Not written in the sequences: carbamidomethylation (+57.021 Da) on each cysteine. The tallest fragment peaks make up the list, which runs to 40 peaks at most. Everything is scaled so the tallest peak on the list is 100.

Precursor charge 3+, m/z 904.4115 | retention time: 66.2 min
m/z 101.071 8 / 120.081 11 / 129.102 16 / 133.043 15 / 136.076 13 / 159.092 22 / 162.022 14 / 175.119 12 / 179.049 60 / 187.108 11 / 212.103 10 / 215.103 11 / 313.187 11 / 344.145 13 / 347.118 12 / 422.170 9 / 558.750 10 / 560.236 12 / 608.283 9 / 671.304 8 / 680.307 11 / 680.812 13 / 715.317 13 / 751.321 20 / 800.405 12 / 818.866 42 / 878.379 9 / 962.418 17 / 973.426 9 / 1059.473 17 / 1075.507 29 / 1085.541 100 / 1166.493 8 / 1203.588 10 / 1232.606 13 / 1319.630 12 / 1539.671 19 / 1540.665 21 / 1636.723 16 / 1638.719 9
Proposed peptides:
1) WCFKEPNLPPAGCYIYHGVSGVC: probable, 90%
Modified residues: only the fixed ones
Theoretical neutral mass: 2710.2131 Da
Protein match: Trefoil factor 2-like (LOC116305200, A0A6P8IY78)
Residues: 119-141
Peptide ends: one end was not made by the enzyme
Residues the ladder does not order: W1-C2, F3-E5, P6-N7, P10-I15, H17-V19, S20-V22
Peak labels: 179.049 = y1; 422.170 = y4; 715.317 = y7; 878.379 = y8; 1539.671 = y14; 1636.723 = y15; 818.866 = y15^2; 347.118 = b2; 751.321 = b5; 962.418 = b7; 1075.507 = b8; 1540.665 = b13-17; 187.108 = internal-VS; 212.103 = internal-PN; 120.081 = imm. F; 133.043 = imm. C(cam); 136.076 = imm. Y; 159.092 = imm. W

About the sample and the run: Taxon: Actinia fragacea. Experimental condition: extract: SDT buffer protein extract, trypsin digest. Digestion enzyme: trypsin. Acquisition details: instrument Q Exactive HF, fragmentation HCD.